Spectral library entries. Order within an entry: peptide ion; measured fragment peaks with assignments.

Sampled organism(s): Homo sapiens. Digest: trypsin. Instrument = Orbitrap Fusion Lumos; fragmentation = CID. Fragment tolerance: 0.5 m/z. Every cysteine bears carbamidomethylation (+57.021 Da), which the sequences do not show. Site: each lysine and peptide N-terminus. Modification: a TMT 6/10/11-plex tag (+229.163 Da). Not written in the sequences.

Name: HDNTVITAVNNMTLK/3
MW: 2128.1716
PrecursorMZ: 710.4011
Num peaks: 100
230.1 11
375.4 3
376.3 83 y1
377.3 6 y1+i
389.8 2
398.8 6
449.0 3
455.3 9 b6²⁺
458.0 3
466.6 2
471.3 3
475.2 5
477.3 6
481.1 2
488.4 2
489.4 42 y2
490.3 6 y2+i
496.8 28 b7-H2O²⁺
500.2 3
505.8 10 b7²⁺
516.0 3
518.1 2
524.9 5 y7²⁺
532.4 58 b8-H2O²⁺
541.3 32 b8²⁺
541.9 5
551.5 2
552.3 4
554.3 2
555.3 2
556.3 2
560.3 3 y8²⁺
572.4 3 y3-H2O
576.8 6
589.7 3
590.5 97 y3
591.4 14 y3+i
601.7 2
602.4 13
610.8 5
613.3 2
633.7 2
647.2 3
647.9 31 b10²⁺
657.1 2
664.4 2
666.3 11
667.3 4
674.4 6
682.4 3
683.3 4
689.1 7
690.1 3
691.0 5
692.4 16
693.1 5
695.6 3
696.3 16 b11-H2O²⁺ or b11-NH3²⁺
697.0 7
698.8 54
699.8 2
701.5 4
703.4 4 y4-H2O
721.5 18 y4
722.5 2 y4+i
756.5 7
761.9 18
770.5 100 b12²⁺
796.4 9 b5
797.5 3 b5+i
798.5 2
803.6 7
812.1 41 b13-H2O²⁺
813.0 5
817.3 3
818.4 3
821.1 50 b13²⁺
835.5 18 y5
836.4 4 y5+i
855.6 3
859.8 4
863.4 2
868.4 35
869.0 33
877.6 59 b14²⁺
909.5 14 b6
910.6 3 b6+i
931.4 3
932.5 9 y6-NH3
933.4 3 y6-NH3+i
949.5 33 y6
950.5 8 y6+i
1010.5 4 b7
1031.5 5
1048.6 6 y7
1049.5 2 y7+i
1081.5 6 b8
1180.5 11 b9
1181.6 2 b9+i
1203.6 3
Posterior probability: 99%

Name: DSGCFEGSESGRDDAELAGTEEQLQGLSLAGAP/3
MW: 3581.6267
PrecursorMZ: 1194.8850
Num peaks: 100
400.2 3
515.3 2 y6
570.3 4
698.4 2
750.2 3
807.6 3
865.1 4 b14²⁺
900.5 11 b15²⁺
925.5 2 b6
926.4 2
956.5 3
964.8 14 b16²⁺
965.4 20
986.1 7
1008.3 2
1012.7 3
1017.7 7
1021.7 42 b17²⁺
1022.5 5
1023.7 14
1040.8 3
1046.8 10
1047.9 3
1048.5 2
1052.9 5
1054.8 2
1057.3 93 b18²⁺
1058.4 3
1068.6 2
1069.6 5 b8
1070.5 4 b8+i
1078.4 10
1084.5 20
1085.7 9
1090.5 3
1102.5 2
1108.2 19
1114.2 31
1117.9 2
1121.5 4
1127.2 31 b20-H2O²⁺
1133.2 47
1134.0 2
1136.3 31 b20²⁺
1138.5 2
1144.9 5
1147.6 2
1150.0 2
1150.9 36
1151.8 3
1156.9 100
1158.0 3
1198.6 2 b9
1200.8 5 b21²⁺
1227.6 2
1265.3 10 b22²⁺
1272.5 2
1284.6 3
1285.5 4 b10
1312.7 2 y13
1320.2 4
1329.4 15 b23²⁺ or y27²⁺
1330.2 4
1337.7 2
1338.7 2
1355.7 9
1356.7 6
1377.0 2
1386.0 29 b24²⁺
1387.0 2
1426.8 5
1427.7 4
1441.1 6
1450.0 57 b25²⁺
1451.4 2
1468.7 2
1469.8 2
1470.7 9 y15
1471.7 7 y15+i
1478.5 6
1526.0 6
1526.7 3
1535.1 85 b27²⁺
1536.1 2
1539.9 3
1541.8 5 y16
1542.7 3 y16+i
1560.4 2
1569.5 8 b28-H2O²⁺ or b28-NH3²⁺
1578.7 18 b28²⁺
1635.1 26 b29²⁺
1635.9 3
1654.8 3 y17
1655.9 2 y17+i
1670.1 4
1670.7 24 b30²⁺
1699.2 15 b31²⁺
1734.2 3
1734.8 50
1737.3 2
Posterior probability: 99%

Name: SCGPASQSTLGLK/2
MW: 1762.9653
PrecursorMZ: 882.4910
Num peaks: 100
289.2 6 a1
317.2 12 b1
376.3 60 y1
377.2 18 y1+i
386.2 6
449.2 15 a2
450.3 6
477.2 24 b2
478.2 9 b2+i
489.3 13 y2
490.4 11
534.2 22 b3
535.3 11
546.4 80 y3
547.3 42
659.5 29 y4
660.5 20
674.3 12
675.3 11
702.4 29 b5
703.4 17 b5+i
760.5 27 y5
761.5 26
789.3 21 b6
790.3 11 b6+i
803.6 9
804.7 14
805.8 6
806.5 6
815.8 6
819.4 6
837.5 11
847.6 42 y6
848.5 38
850.0 15
851.0 80
852.0 9
853.9 7
855.7 8
858.9 27
860.1 10
861.0 39
864.9 27
865.6 6
867.9 16
868.7 11
874.1 100
899.5 5 b7-H2O
900.4 6 b7-NH3
917.4 27 b7
918.4 21
959.5 6
975.6 17 y7
976.6 22
977.5 5
1004.5 11 b8
1005.5 16
1062.7 26 y8
1063.6 31
1078.5 7
1088.4 10 b9-NH3
1105.5 19 b9
1106.5 26
1190.6 6 a10
1191.5 7
1200.5 5 b10-H2O
1201.6 11 b10-NH3
1218.6 18 b10
1219.6 61
1230.7 12 y10
1231.7 41
1275.5 10 b11
1276.6 34
1287.7 17 y11
1288.7 49
1360.7 5 a12
1361.7 13
1371.7 5 b12-NH3
1388.7 24 b12
1389.7 69
1390.6 5
1406.8 6
1407.6 12
1430.7 5 y12-NH3
1447.7 6 y12
1448.7 41
1449.5 6
1534.8 6
1535.8 49
1571.6 5
1589.0 7
1589.8 11
1592.8 7
1605.9 5
1606.8 83
1607.8 75
1608.8 51
1609.8 57
1610.8 57
1611.9 5
Posterior probability: 99%

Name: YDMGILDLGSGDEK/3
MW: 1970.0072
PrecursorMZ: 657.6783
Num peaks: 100
229.1 9
230.2 3
317.0 4
342.1 5
376.3 60 y1
377.3 5 y1+i
382.6 4
399.2 5
402.3 18
405.3 11 b5²⁺
411.3 9 y6²⁺
430.2 4
433.3 5
446.1 5
458.8 19 y7-H2O²⁺
461.8 21 b6²⁺
467.8 18 y7²⁺
487.4 5 y2-H2O
505.3 37 y2
506.3 5 y2+i
507.4 4
508.3 3
516.3 14 y8-H2O²⁺
519.3 26 b7²⁺
523.4 3
525.3 8 y8²⁺
559.2 4
563.9 3
572.9 10 y9-H2O²⁺
575.7 52 b8²⁺
576.4 16
581.9 5 y9²⁺
595.4 6
602.5 7
603.6 5
604.4 100 b9²⁺
605.7 4
619.5 4
620.4 38 y3
621.3 6
624.9 3
626.0 4
627.8 4
629.1 3
630.3 3
632.5 3
633.7 15
634.4 7
635.2 4
636.6 11
638.4 8 y10²⁺
639.4 20 b3
640.4 4 b3+i
641.6 8
642.5 5
643.8 4
645.1 4
645.8 72
646.7 5
648.0 53 b10²⁺
648.9 12
651.7 6
667.3 15 y11²⁺ or b11-H2O²⁺
676.4 5 b11²⁺
677.4 53 y4
678.4 7
683.3 3
695.4 6
696.3 10 b4
715.8 4
724.8 15 b12-H2O²⁺
725.4 4
733.9 8 b12²⁺
741.3 3
746.4 5 y5-H2O
751.6 5
764.4 31 y5
765.4 5 y5+i
779.2 4
785.0 3
787.4 3
789.5 17 b13-H2O²⁺
798.4 30 b13²⁺
799.0 9
803.4 37 y6-H2O
804.5 7
809.5 58 b5
810.4 10 b5+i
821.5 50 y6
822.4 8 y6+i
824.8 3
922.5 26 b6
923.5 4 b6+i
1031.5 5
1037.5 61 b7
1038.5 13 b7+i
1049.6 3 y8
1150.6 29 b8
1151.6 8 b8+i
1207.6 4 b9
Posterior probability: 99%

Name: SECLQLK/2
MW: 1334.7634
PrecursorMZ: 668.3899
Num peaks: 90
230.1 4
317.2 2 b1
341.0 1
358.8 1
376.2 10 y1
377.2 1 y1+i
380.0 1
418.2 2
429.0 2
430.0 3
446.2 5 b2
458.3 8
475.4 1
489.3 6 y2
539.3 1
554.2 1
576.4 1
578.1 2
587.2 1
589.5 2
590.4 2
591.3 1
592.5 1
593.9 2
595.2 1
596.3 1
599.4 2
600.5 1
603.0 1
604.1 1
606.2 5 b3
608.0 1
610.1 1
611.0 1
614.1 1
617.4 7 y3
619.2 1
622.8 5
627.2 1
628.2 2
631.5 3
632.3 4
635.7 4
636.4 100
639.5 1
640.2 2
641.2 2
642.1 2
643.0 1
644.4 2
645.5 1
646.2 2
647.1 3
648.8 3
650.5 4
651.8 4
652.7 7
653.7 1
656.5 3
659.5 16 prec-H2O²⁺
691.5 2
700.8 4
701.6 1
703.1 1
712.3 1
719.3 5 b4
730.5 4 y4
731.4 1 y4+i
745.7 1
814.4 2
847.4 9 b5
848.4 1 b5+i
861.4 1
878.4 5
890.5 8 y5
891.3 1
923.5 1
924.7 1
960.6 9 b6
978.5 2
993.5 1
1019.5 3 y6
1106.6 8
1160.5 2
1161.5 2
1177.7 10
1178.6 13
1179.6 7
1180.6 9
1181.6 9
Posterior probability: 98%

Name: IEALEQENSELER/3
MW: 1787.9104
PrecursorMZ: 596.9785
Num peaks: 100
175.2 3 y1
230.2 3
240.1 4
258.1 11
304.1 10 y2
328.8 10 b4²⁺
335.2 4
357.1 3
365.4 3
369.1 3
372.2 3
376.3 8
387.2 4
393.3 31 b5²⁺
401.7 4
406.3 5
417.3 17 y3
429.9 5
432.2 5
436.3 4
438.8 4 y7²⁺
450.0 4
457.4 14 b6²⁺
472.3 5 b2
473.4 6
485.0 6
490.3 14
494.0 22 y8-H2O²⁺
499.4 8
502.7 18 y8²⁺
503.3 4
512.9 5
515.3 5
516.5 3
521.9 46 b7²⁺
534.4 13
540.0 3
543.4 26 b3
546.3 15 y4
549.0 12
549.9 6
556.4 3
557.3 4
558.6 15
564.9 19
567.4 10 y9²⁺
570.0 8
572.1 3
573.2 4
575.6 5
576.4 4
579.1 22 b8²⁺
580.1 4
581.4 13
585.3 70
587.4 100
591.0 3
613.5 7
615.4 4
619.4 8
622.4 24 b9²⁺
628.4 7
633.3 27 y5
634.3 3 y5+i
649.5 4
656.4 57 b4
657.4 7 b4+i
663.0 7
664.2 5
668.5 4
670.5 5
678.0 19 b10-H2O²⁺
686.9 7
707.4 5
713.5 9
729.4 7
730.4 12 y6-NH3
734.6 5
739.4 6
743.4 12 b11²⁺
744.0 4
747.4 40 y6
748.4 5 y6+i
763.4 7
775.4 3
784.5 4
785.5 51 b5
786.4 6 b5+i
799.5 4
807.9 13 b12²⁺
808.5 3
858.3 5
859.4 10 y7-NH3
876.4 22 y7
877.4 3 y7+i
913.5 13 b6
932.5 5
987.4 5
1004.5 8 y8
1042.5 4 b7
Posterior probability: 99%